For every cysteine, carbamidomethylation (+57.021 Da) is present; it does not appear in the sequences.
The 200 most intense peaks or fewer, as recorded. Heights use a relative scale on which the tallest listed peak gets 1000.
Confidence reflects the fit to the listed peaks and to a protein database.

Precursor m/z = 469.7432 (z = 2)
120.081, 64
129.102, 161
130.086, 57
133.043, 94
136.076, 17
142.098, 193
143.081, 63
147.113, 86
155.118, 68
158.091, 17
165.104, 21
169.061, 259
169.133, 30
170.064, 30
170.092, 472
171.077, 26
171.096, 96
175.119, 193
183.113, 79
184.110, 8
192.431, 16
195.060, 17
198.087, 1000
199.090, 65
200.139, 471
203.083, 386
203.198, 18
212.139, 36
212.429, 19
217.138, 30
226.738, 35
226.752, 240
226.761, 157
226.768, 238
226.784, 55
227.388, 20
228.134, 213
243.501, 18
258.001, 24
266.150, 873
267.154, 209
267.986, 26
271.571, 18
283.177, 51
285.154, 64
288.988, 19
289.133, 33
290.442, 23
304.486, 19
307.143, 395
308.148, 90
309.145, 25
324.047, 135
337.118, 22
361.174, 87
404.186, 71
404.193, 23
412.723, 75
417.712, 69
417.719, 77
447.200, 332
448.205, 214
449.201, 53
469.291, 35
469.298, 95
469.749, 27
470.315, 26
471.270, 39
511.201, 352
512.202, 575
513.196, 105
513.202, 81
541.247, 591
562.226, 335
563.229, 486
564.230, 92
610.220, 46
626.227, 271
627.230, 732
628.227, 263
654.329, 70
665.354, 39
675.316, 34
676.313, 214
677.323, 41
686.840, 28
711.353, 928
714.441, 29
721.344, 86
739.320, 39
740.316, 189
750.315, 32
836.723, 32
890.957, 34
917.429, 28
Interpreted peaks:
158.091  y(1)-NH3
175.119  y(1)
200.139  a(2)
228.134  b(2)
285.154  b(3)
404.186  y(3)
412.723  y(7) 2+
541.247  y(4)
654.329  y(5)
711.353  y(6)
Leading candidate: NLGIHNDR
P(correct): 99%
Chemical formula: C38H63N15O13
Precursor error: -1.2 ppm
Matched intensity: 19%
Bonds covered: 6 of 7
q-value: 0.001
Specificity: one end was not made by the enzyme
Order taken from the database: N6-D7

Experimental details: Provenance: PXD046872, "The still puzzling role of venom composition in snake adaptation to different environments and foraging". The digesting enzyme was trypsin. Mass spectrometer: Orbitrap Exploris 480.